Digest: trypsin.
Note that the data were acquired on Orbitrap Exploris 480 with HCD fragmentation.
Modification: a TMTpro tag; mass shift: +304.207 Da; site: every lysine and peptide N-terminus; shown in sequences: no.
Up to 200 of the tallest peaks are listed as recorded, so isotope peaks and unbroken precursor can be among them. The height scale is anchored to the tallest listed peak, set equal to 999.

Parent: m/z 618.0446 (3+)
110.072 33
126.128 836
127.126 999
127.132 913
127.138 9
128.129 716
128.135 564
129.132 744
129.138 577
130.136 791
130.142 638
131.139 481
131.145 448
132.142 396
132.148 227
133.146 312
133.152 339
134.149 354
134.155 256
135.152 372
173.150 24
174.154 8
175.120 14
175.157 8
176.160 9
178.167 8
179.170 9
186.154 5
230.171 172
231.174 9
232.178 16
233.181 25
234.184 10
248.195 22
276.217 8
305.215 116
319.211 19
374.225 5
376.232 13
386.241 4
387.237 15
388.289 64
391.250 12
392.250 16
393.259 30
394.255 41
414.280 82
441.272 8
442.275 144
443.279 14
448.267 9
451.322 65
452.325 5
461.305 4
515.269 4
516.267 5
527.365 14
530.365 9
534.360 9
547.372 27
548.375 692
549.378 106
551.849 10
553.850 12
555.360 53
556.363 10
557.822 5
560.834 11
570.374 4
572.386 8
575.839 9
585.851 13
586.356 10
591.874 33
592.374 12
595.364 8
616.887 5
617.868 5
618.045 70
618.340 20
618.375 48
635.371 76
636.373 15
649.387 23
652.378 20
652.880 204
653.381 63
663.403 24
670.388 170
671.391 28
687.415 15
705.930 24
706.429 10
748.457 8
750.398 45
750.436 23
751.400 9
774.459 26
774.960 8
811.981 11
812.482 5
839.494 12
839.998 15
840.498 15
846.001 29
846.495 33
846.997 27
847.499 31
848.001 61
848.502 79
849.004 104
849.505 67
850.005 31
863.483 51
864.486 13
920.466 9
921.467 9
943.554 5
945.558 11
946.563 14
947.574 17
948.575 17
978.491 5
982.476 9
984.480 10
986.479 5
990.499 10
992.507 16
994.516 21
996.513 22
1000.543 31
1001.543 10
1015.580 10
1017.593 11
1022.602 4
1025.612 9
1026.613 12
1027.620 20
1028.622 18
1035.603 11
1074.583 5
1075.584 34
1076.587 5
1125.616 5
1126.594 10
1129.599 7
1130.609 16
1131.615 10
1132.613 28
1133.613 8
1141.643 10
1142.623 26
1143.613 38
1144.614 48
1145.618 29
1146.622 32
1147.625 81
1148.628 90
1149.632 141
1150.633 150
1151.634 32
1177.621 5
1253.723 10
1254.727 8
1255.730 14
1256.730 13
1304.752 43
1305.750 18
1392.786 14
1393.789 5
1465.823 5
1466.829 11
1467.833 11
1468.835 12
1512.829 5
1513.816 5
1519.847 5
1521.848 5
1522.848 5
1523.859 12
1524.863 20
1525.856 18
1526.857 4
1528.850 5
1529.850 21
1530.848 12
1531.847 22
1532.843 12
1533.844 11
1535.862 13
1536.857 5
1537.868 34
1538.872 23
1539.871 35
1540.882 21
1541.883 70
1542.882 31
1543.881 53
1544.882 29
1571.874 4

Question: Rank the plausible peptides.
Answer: HLDKSDPK
Conf.: 99%

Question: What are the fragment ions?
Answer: reporter 127.126 | reporter 127.132 | reporter 126.128 | reporter 130.136 | reporter 129.132 | reporter 128.129 | y2 548.375 | reporter 130.142 | reporter 129.138 | reporter 128.135 | reporter 131.139 | reporter 131.145 | reporter 132.142 | reporter 135.152 | reporter 134.149 | reporter 133.152 | reporter 133.146 | reporter 134.155 | reporter 132.148 | b6(2+) 652.880 | b3 670.388 | b1 442.275 | cleaved tag 305.215 | y2 isotope 549.378 | a1 414.280 | internal DKS 635.371 | precursor(3+) 618.045 | y1 451.322 | b6(2+) isotope 653.381 | b2 555.360 | precursor(3+) isotope 618.375 | internal DKSD 750.398 | b6 1304.752 | y5(2+) 591.874 | immonium H 110.072 | b3 isotope 671.391 | y7(2+) 705.930 | y3 663.403 | y6(2+) 649.387 | y4 750.436 | b3-H2O 652.378 | b6 isotope 1305.750 | internal DKS isotope 636.373 | a2 527.365 | b1 isotope 443.279 | y5(2+) isotope 592.374 | y7(2+) isotope 706.429 | b2 isotope 556.363 | b4(2+) 551.849 | internal DKSD isotope 751.400 | y2-H2O 530.365 | reporter 127.138 | internal LDKS 748.457 | b5(2+) 595.364 | y1 isotope 452.325

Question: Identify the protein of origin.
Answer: Stalled ribosome sensor GCN1 (Gcn1, E9PVA8), residues 1329 to 1336.